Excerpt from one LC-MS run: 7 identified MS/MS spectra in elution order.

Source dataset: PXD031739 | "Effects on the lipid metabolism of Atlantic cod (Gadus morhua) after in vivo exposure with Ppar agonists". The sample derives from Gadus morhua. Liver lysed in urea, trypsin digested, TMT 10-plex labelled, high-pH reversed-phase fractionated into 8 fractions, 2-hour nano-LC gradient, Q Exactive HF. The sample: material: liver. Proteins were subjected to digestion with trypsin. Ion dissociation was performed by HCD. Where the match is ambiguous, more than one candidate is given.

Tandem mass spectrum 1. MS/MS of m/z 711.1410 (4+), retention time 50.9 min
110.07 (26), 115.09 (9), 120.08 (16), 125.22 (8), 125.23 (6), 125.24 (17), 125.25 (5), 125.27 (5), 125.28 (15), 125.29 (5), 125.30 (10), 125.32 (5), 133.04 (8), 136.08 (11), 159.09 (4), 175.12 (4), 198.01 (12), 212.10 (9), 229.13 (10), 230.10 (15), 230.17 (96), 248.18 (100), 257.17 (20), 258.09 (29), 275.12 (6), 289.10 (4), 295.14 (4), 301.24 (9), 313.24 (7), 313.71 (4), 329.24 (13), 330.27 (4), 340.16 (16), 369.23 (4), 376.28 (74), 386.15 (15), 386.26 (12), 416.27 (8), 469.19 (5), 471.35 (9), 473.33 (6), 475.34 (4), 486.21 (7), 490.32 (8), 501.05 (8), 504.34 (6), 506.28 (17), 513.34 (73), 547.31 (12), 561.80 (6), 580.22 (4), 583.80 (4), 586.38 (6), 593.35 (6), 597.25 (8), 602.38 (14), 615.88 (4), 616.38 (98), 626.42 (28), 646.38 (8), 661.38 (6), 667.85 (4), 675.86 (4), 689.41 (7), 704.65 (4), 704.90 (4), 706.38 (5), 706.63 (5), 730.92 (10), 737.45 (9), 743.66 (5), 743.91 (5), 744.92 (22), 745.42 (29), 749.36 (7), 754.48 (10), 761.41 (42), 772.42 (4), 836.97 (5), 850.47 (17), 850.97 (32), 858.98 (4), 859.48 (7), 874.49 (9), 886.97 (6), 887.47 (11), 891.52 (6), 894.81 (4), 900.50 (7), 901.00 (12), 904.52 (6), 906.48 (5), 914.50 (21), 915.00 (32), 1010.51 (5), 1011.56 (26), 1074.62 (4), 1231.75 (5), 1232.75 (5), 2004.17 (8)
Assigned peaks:
- y1, 376.28
- y2, 513.34
- y2 2+, 257.17
- y3, 626.42
- y3 2+, 313.71
- y4, 754.48
- y5, 914.50
- y6, 1011.56
- y6 2+, 506.28
- y9 2+, 675.86
- b1, 329.24
- b2, 416.27
- b3, 547.31
- b4, 646.38
- b5, 761.41
- b6, 874.49
- b7, 1231.75
- b7 2+, 616.38
- b9 2+, 744.92
- b11 2+, 850.47
- y4-NH3, 737.45
- y4-NH3 2+, 369.23
- y7-NH3 2+, 561.80
- a1, 301.24
- internal PN, 212.10
- internal PC[Carbamidomethyl]-CO, 230.10
- internal PC[Carbamidomethyl], 258.09
- internal C[Carbamidomethyl]Q, 289.10
- internal PNQ, 340.16
- internal QPC[Carbamidomethyl], 386.15
- internal PC[Carbamidomethyl]PN, 469.19
- internal IK[TMT6plex], 471.35
- internal DIK[TMT6plex], 586.38
- internal PC[Carbamidomethyl]PNQ, 597.25
- immonium H, 110.07
- immonium C(cam), 133.04
- cleaved tag, 230.17
- b9 2+ isotope, 745.42
- b11 2+ isotope, 850.97
- b7 isotope, 1232.75
Leading candidate: [TMT6plex]-VSMVDIK[TMT6plex]PC[Carbamidomethyl]PNQPC[Carbamidomethyl]QLHK[TMT6plex] selected as M+3
Estimated probability: 98%
Elemental formula: C115[13C]12H211N30[15N]3O33S3; Monoisotopic mass: 2837.5323 Da; From protein: NPC intracellular cholesterol transporter 2 (npc2, A0A8C5F8Q7); Taxon: Gadus morhua; Order not fixed by the main ion series: P8-C9, P10-N11

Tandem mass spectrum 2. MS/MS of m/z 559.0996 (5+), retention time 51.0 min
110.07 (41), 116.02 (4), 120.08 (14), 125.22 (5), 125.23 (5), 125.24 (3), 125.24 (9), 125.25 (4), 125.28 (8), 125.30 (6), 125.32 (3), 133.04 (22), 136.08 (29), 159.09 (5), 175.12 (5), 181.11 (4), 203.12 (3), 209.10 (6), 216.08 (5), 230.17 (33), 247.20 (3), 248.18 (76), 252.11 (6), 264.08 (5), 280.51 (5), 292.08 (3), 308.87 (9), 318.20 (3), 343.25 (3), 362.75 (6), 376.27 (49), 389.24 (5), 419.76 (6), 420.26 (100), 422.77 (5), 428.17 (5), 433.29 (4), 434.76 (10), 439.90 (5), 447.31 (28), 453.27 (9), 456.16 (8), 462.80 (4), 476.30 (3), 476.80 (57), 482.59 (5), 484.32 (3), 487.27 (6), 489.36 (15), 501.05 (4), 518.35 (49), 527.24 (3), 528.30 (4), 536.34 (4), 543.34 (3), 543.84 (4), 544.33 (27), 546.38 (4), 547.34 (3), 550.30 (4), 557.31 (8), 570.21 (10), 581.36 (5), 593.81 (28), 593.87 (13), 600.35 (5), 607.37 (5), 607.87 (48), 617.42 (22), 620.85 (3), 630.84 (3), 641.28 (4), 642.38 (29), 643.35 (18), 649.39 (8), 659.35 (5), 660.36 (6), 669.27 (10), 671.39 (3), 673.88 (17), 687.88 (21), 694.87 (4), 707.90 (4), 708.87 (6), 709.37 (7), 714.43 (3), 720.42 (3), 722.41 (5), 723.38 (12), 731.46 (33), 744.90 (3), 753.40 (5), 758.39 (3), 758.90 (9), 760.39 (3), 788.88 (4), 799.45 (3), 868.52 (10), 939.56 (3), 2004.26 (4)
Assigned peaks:
- y1, 376.27
- y2, 447.31
- y3, 518.35
- y4, 617.42
- y5, 731.46
- y6, 868.52
- y6 2+, 434.76
- y7, 939.56
- y8 2+, 550.30
- y9 2+, 593.81
- y10 2+, 643.35
- y11 2+, 708.87
- y12 2+, 788.88
- b2 2+, 362.75
- b3 2+, 420.26
- b3 3+, 280.51
- b4 2+, 476.80
- b4 3+, 318.20
- b6 2+, 607.87
- b7 2+, 687.88
- b8 2+, 753.40
- b15 3+, 758.39
- y5-NH3, 714.43
- internal AH-CO, 181.11
- internal AH, 209.10
- internal HN, 252.11
- internal C[Carbamidomethyl]M-CO, 264.08
- internal C[Carbamidomethyl]M, 292.08
- internal SC[Carbamidomethyl]AH, 456.16
- immonium H, 110.07
- immonium C(cam), 133.04
- immonium Y, 136.08
- cleaved tag, 230.17
- y11 2+ isotope, 709.37
Leading candidate: [TMT6plex]-K[TMT6plex]HDIYVC[Carbamidomethyl]MVSC[Carbamidomethyl]AHNVAAK[TMT6plex] selected as M+1
Estimated probability: 90%
Elemental formula: C113[13C]12H203N30[15N]3O32S3; Monoisotopic mass: 2789.4748 Da; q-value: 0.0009; From protein: Rab GDP dissociation inhibitor (GDI2, A0A8C5A937); Taxon: Gadus morhua; Order not fixed by the main ion series: K1-H2, Y5-V6

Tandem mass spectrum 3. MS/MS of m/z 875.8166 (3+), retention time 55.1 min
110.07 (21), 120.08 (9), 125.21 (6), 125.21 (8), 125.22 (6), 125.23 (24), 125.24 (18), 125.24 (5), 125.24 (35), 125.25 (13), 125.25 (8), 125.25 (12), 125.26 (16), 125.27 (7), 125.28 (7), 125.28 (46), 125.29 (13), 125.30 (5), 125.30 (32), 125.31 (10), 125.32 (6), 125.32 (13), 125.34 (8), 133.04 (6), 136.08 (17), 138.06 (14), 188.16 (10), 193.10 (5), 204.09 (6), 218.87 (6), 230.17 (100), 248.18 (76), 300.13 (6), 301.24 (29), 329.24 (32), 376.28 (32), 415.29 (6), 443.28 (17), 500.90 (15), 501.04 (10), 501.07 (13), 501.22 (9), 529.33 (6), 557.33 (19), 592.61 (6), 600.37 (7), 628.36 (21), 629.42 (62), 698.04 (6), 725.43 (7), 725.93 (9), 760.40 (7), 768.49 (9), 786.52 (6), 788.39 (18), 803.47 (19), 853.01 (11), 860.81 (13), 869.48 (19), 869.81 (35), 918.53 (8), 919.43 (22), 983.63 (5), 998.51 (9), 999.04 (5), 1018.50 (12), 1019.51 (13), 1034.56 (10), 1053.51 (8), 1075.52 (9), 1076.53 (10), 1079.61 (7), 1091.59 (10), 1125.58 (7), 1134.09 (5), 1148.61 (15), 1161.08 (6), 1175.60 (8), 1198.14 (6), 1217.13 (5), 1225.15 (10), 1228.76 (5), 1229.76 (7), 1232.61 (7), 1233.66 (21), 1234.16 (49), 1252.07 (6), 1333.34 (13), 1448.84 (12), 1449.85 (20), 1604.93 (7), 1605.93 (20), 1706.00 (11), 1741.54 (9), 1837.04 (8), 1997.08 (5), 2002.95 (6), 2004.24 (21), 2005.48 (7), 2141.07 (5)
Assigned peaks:
- y1, 376.28
- y4, 629.42
- y9, 1228.76
- y11, 1448.84
- y13, 1604.93
- b1, 329.24
- b2, 443.28
- b3, 557.33
- b4, 628.36
- b5, 788.39
- b6, 919.43
- b7, 1018.50
- b8, 1075.52
- y5-NH3, 768.49
- a1, 301.24
- a2, 415.29
- a3, 529.33
- a4, 600.37
- a5, 760.40
- internal NNA, 300.13
- immonium C(cam), 133.04
- immonium Y, 136.08
- cleaved tag, 230.17
- b7 isotope, 1019.51
- b8 isotope, 1076.53
- y9 isotope, 1229.76
- y11 isotope, 1449.85
- y13 isotope, 1605.93
Leading candidate: [TMT6plex]-VNNAC[Carbamidomethyl]MVGVGYTQTLRPGVK[TMT6plex] selected as M+3
Estimated probability: 99%
Elemental formula: C108[13C]8H194N30[15N]2O32S2; Monoisotopic mass: 2621.4187 Da; From protein: Non-selective voltage-gated ion channel VDAC3 (vdac3, A0A8C5BF59); Taxon: Gadus morhua; Order not fixed by the main ion series: G10-Y11, T12-R16, P17-V19

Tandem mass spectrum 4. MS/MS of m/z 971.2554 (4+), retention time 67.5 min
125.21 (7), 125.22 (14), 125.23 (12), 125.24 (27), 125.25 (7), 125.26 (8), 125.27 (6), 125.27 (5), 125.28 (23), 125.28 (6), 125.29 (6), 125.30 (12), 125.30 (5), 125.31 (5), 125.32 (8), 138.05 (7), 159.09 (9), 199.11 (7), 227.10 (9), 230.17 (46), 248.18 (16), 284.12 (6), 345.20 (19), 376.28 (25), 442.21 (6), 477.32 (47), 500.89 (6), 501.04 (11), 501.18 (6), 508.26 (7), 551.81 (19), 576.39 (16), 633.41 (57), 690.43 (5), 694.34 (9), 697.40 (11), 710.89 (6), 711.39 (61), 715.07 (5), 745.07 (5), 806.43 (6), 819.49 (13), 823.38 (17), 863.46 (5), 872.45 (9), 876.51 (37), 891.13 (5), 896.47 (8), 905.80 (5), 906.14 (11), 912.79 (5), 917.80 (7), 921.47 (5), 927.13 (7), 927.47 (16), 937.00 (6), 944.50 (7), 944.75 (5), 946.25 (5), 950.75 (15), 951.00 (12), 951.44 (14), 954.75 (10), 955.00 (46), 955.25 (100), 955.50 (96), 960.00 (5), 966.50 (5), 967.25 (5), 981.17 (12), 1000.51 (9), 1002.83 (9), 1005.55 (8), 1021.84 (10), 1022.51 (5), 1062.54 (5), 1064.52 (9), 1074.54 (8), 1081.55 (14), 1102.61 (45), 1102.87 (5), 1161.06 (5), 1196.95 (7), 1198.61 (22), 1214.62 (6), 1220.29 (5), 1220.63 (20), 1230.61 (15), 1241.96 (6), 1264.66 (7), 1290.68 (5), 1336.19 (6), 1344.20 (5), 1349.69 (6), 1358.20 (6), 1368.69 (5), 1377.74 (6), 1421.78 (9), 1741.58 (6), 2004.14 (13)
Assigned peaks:
- y1, 376.28
- y2, 477.32
- y3, 576.39
- y4, 633.41
- y5, 819.49
- y6, 876.51
- y7, 1005.55
- y8, 1102.61
- y8 2+, 551.81
- y10, 1290.68
- y17 2+, 1074.54
- y21 2+, 1230.61
- b1, 345.20
- b2, 508.26
- b3, 694.34
- b4, 823.38
- b5, 951.44
- b6, 1064.52
- b7, 1421.78
- b7 2+, 711.39
- b20 3+, 927.13
- y21-CH4SO 2+, 1198.61
- b12-NH3 2+, 937.00
- precursor-CH4SO 4+, 955.00
- precursor-H2O 4+, 966.50
- internal PEG, 284.12
- immonium W, 159.09
- cleaved tag, 230.17
- b20 3+ isotope, 927.47
- precursor-CH4SO 4+ isotope, 955.25
- precursor-CH4SO 4+ 2nd isotope, 955.50
Leading candidate: [TMT6plex]-DYWEQLK[TMT6plex]PASGRPLC[Carbamidomethyl]PSM[Oxidation]STPEGWGVTK[TMT6plex] selected as M+1
Estimated probability: 90%
Elemental formula: C165[13C]12H273N40[15N]3O50S2; Monoisotopic mass: 3879.9897 Da; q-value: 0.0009; From protein: Betaine--homocysteine S-methyltransferase 1 (LOC115545185, A0A8C4Z5D6); Taxon: Gadus morhua; Order not fixed by the main ion series: P8-G11, R12-M18, S19-T20

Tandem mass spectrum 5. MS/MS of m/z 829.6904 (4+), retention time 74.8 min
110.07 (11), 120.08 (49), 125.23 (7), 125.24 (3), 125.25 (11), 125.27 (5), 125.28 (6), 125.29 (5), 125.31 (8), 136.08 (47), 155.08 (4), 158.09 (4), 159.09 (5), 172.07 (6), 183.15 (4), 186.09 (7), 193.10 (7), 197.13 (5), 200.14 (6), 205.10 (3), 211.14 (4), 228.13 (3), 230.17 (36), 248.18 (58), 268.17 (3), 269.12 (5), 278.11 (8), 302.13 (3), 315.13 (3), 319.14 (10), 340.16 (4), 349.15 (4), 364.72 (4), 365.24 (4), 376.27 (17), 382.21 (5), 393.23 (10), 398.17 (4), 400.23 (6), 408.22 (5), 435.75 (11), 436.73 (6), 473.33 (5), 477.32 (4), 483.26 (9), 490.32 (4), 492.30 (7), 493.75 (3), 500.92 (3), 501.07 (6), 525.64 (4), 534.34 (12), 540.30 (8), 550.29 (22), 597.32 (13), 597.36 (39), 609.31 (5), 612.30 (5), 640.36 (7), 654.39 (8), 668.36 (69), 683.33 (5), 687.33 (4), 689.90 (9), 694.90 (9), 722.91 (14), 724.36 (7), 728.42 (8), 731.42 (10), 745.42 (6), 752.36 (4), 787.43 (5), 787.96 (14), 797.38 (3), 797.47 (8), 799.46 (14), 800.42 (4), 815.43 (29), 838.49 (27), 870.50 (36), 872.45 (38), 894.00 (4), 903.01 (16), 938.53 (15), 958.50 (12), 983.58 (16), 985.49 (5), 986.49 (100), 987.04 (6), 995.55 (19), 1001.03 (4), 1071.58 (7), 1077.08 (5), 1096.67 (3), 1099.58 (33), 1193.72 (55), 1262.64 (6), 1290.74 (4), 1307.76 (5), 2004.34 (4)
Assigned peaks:
- y1, 376.27
- y2, 477.32
- y3, 534.34
- y4, 728.42
- y4 2+, 364.72
- y5, 799.46
- y5 2+, 400.23
- y6, 870.50
- y6 2+, 435.75
- y7, 983.58
- y7 2+, 492.30
- y8, 1096.67
- y9, 1193.72
- y9 2+, 597.36
- y10, 1307.76
- y10 2+, 654.39
- y11 2+, 689.90
- b1, 393.23
- b2, 540.30
- b3, 597.32
- b4, 668.36
- b5, 815.43
- b6, 872.45
- b7, 986.49
- b8, 1099.58
- b9, 1262.64
- y10-NH3, 1290.74
- a1, 365.24
- a4, 640.36
- a5, 787.43
- a7, 958.50
- a8, 1071.58
- internal NA-CO, 158.09
- internal GN, 172.07
- internal PL-CO, 183.15
- internal NA, 186.09
- internal NL-CO, 200.14
- internal FG, 205.10
- internal PL, 211.14
- internal NL, 228.13
- internal YN, 278.11
- internal AET, 302.13
- internal NAE, 315.13
- internal FGN, 319.14
- internal YNA, 349.15
- immonium H, 110.07
- immonium F, 120.08
- immonium Y, 136.08
- cleaved tag, 230.17
Leading candidate: [TMT6plex]-YFGAFGNLYNAETIM[Oxidation]ANPLIAAH[Carbamidomethyl]GTK[TMT6plex]
Estimated probability: 90%
Elemental formula: C146[13C]8H233N35[15N]2O42S; Monoisotopic mass: 3314.7164 Da; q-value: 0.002; Order not fixed by the main ion series: N10-M15

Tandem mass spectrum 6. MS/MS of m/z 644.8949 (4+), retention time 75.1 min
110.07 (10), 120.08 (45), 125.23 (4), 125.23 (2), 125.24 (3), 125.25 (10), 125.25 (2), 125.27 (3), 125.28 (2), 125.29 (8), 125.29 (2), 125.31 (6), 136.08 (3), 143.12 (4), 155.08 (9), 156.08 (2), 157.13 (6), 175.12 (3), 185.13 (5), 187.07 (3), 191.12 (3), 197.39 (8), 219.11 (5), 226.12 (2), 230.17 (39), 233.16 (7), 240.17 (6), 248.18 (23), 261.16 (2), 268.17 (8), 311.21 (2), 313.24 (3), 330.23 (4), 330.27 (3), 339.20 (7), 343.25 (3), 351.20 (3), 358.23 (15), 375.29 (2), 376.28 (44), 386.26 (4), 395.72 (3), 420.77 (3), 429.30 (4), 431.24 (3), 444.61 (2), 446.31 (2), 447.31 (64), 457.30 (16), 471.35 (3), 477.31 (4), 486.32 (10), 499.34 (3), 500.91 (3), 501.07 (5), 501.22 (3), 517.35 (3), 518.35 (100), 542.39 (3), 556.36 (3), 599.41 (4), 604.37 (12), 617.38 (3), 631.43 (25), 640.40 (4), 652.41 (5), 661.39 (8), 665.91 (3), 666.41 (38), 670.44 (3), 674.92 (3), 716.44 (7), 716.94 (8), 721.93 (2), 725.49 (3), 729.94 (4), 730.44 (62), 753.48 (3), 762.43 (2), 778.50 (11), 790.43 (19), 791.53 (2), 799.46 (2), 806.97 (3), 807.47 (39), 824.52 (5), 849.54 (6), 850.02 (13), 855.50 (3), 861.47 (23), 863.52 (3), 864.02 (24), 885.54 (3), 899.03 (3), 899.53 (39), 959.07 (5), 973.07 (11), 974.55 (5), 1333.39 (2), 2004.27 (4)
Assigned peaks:
- y1, 376.28
- y2, 447.31
- y3, 518.35
- y4, 631.43
- y5, 778.50
- y6, 849.54
- b1, 358.23
- b2, 457.30
- b3, 604.37
- b4, 661.39
- b5, 790.43
- b6, 861.47
- b7, 974.55
- b8 2+, 666.41
- b9 2+, 730.44
- b11 2+, 807.47
- b12 2+, 864.02
- b13 2+, 899.53
- b14 2+, 973.07
- b9-NH3 2+, 721.93
- b12-NH3 2+, 855.50
- a1, 330.23
- a2, 429.30
- a5, 762.43
- internal PG, 155.08
- internal AI-CO, 157.13
- internal AI, 185.13
- internal GE, 187.07
- internal AF-CO, 191.12
- internal AF, 219.11
- internal QP, 226.12
- internal FI-CO, 233.16
- internal FI, 261.16
- internal PGI, 268.17
- internal PGIA, 339.20
- internal IK[TMT6plex], 471.35
- internal K[TMT6plex]Q, 486.32
- internal AIK[TMT6plex], 542.39
- internal IK[TMT6plex]Q, 599.41
- internal K[TMT6plex]QPG, 640.40
- internal AIK[TMT6plex]Q, 670.44
- immonium F, 120.08
- cleaved tag, 230.17
Leading candidate: [TMT6plex]-QVFGEAIK[TMT6plex]QPGIAFIAAK[TMT6plex] selected as M+1
Estimated probability: 99%
Elemental formula: C113[13C]12H202N25[15N]3O29; Monoisotopic mass: 2574.5506 Da; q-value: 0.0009; From protein: Cathepsin D (ctsd, A0A8C5AVS9); Taxon: Gadus morhua; Order not fixed by the main ion series: P10-G11

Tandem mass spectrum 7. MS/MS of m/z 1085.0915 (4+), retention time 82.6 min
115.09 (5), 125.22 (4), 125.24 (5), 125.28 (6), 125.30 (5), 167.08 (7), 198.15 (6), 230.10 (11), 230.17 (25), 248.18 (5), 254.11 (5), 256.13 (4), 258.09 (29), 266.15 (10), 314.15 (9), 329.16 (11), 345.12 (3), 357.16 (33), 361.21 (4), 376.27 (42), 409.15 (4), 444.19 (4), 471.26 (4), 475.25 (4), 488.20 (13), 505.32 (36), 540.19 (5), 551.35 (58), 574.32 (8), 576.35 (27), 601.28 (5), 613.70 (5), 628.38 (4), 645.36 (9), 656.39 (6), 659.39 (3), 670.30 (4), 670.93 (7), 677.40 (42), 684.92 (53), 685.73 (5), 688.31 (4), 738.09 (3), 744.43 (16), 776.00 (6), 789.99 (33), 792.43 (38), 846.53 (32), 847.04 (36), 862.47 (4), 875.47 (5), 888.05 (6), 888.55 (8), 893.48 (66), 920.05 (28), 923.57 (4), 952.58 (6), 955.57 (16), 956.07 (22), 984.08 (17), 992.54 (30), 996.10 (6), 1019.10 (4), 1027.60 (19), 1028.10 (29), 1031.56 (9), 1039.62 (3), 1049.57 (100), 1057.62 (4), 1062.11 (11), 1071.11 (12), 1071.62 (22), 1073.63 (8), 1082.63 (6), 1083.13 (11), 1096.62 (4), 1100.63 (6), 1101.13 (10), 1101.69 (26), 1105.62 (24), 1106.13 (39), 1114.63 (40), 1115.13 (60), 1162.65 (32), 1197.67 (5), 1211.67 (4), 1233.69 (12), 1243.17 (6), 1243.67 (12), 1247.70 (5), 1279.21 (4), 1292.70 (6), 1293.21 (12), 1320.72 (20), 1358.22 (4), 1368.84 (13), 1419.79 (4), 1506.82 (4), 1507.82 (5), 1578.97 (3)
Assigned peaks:
- y1, 376.27
- y2, 505.32
- y3, 576.35
- y4, 677.40
- y5, 792.43
- y6, 893.48
- y7, 992.54
- y8, 1049.57
- y9, 1162.65
- y10, 1233.69
- y11, 1320.72
- y12, 1419.79
- y13, 1506.82
- b1, 361.21
- b2, 475.25
- b3, 574.32
- b4, 645.36
- b5, 744.43
- b6, 1101.69
- b6 2+, 551.35
- b8 2+, 628.38
- b9, 1368.84
- b9 2+, 684.92
- b11, 1578.97
- b11 2+, 789.99
- b12 2+, 846.53
- b13 2+, 920.05
- b14 2+, 955.57
- b15 2+, 984.08
- b16 2+, 1027.60
- b17 2+, 1071.11
- b18 2+, 1114.63
- b20 2+, 1243.17
- b21 2+, 1292.70
- b22 2+, 1358.22
- b25 2+, 1507.82
- y4-H2O, 659.39
- y6-H2O, 875.47
- y8-H2O, 1031.56
- b17-H2O 2+, 1062.11
- b18-H2O 2+, 1105.62
- b18-NH3 2+, 1106.13
- internal PC[Carbamidomethyl]-CO, 230.10
- internal PC[Carbamidomethyl], 258.09
- internal SPC[Carbamidomethyl], 345.12
- internal PC[Carbamidomethyl]V, 357.16
- internal SPC[Carbamidomethyl]V, 444.19
- internal PILM[Oxidation], 471.26
- internal PC[Carbamidomethyl]VM, 488.20
- internal PC[Carbamidomethyl]VML, 601.28
- internal PC[Carbamidomethyl]VMLS, 688.31
- cleaved tag, 230.17
- b12 2+ isotope, 847.04
- b14 2+ isotope, 956.07
- b16 2+ isotope, 1028.10
- b17 2+ isotope, 1071.62
- b18 2+ isotope, 1115.13
- b20 2+ isotope, 1243.67
- b21 2+ isotope, 1293.21
Leading candidate: [TMT6plex]-MNVAVK[TMT6plex]PGLPILM[Oxidation]AGSSSPC[Carbamidomethyl]VMLSVSAIGVTDTAEK[TMT6plex] selected as M+3
Estimated probability: 99%
Elemental formula: C180[13C]12H328N43[15N]3O57S4; Monoisotopic mass: 4333.3378 Da; From protein: D-dopachrome decarboxylase (ddt, A0A8C4ZP67); Taxon: Gadus morhua; Order not fixed by the main ion series: P7-G8, P10-I11, P19-C20